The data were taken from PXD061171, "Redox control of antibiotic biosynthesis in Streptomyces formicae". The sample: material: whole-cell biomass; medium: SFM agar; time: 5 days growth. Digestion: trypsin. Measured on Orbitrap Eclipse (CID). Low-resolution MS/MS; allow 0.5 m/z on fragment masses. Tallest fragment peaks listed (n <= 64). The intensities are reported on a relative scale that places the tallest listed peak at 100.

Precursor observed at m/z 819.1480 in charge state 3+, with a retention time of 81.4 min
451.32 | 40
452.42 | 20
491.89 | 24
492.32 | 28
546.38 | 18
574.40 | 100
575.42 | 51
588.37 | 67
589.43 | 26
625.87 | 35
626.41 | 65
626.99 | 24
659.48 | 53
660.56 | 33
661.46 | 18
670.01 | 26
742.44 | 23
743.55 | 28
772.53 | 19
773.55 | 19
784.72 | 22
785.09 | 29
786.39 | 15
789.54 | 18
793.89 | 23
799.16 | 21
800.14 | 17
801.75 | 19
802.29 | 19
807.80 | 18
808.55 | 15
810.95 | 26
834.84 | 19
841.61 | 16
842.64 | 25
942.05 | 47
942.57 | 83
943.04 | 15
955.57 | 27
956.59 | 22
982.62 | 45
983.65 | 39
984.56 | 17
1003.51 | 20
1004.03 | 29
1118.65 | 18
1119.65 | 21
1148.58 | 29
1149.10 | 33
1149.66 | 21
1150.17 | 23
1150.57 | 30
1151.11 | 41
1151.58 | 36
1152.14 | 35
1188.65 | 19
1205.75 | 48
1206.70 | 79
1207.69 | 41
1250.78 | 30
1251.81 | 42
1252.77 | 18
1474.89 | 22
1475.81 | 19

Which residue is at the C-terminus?
Lysine, K.

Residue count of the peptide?
The peptide has 18 residues.

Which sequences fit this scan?
(tmtpro)-LGVPAVNYSPGNPLLAHK(tmtpro)
ID confidence: confident, 99%

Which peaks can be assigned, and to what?
451.32 (y1); 491.89 (y6++); 546.38 (a3); 574.40 (b3); 575.42 (b3 isotope); 588.37 (y2); 589.43 (y2 isotope); 625.87 (y9++); 659.48 (y3); 742.44 (b5); 772.53 (y4); 841.61 (b6); 842.64 (b14++); 955.57 (b7); 982.62 (y6); 1118.65 (b8); 1188.65 (b9-NH3); 1205.75 (b9); 1250.78 (y9)

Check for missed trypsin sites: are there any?
It has none.

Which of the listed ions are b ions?
b3, b5, b6, b7, b8, b9 and b14.

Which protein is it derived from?
Succinyl-diaminopimelate desuccinylase (KY5_5245, A0A291QFM9), residues 319 to 336.